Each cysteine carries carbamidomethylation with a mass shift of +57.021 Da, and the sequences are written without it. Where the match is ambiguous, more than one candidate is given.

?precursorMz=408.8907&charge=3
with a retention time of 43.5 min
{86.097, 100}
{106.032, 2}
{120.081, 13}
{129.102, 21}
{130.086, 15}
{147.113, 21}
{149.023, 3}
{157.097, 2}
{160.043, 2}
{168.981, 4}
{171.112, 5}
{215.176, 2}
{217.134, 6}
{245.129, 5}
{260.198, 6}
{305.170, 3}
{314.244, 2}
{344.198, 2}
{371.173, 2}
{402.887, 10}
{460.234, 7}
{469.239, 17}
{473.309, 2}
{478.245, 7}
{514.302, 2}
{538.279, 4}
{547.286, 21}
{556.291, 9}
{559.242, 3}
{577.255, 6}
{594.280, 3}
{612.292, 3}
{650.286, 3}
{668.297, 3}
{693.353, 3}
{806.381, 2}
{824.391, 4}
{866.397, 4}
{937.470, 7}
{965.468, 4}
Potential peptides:
1. IGVPFVDGGVIK plus an aluminium ion in place of three protons (+23.958 Da), site not determined 90%
Observed mass: 1223.650 Da
Assigned peaks:
imm L/I 86.097
imm F 120.081
y1-H2O 129.102
y1-NH3 130.086
y1 147.113
GV internal 157.097
b2 171.112
PF-CO internal 217.134
PF internal 245.129
y2 260.198
VPF internal 344.198
p-H2O+++ 402.887
y9-H2O++ 469.239
y5 473.309
y9++ 478.245
b5 514.302
y11-H2O++ 547.286
y11++ 556.291
y6-H2O 594.280
y6 612.292
y7-H2O 693.353
b9 866.397
y9-H2O 937.470
b10 965.468

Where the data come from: Peptides were produced with trypsin as the protease. These are HCD spectra.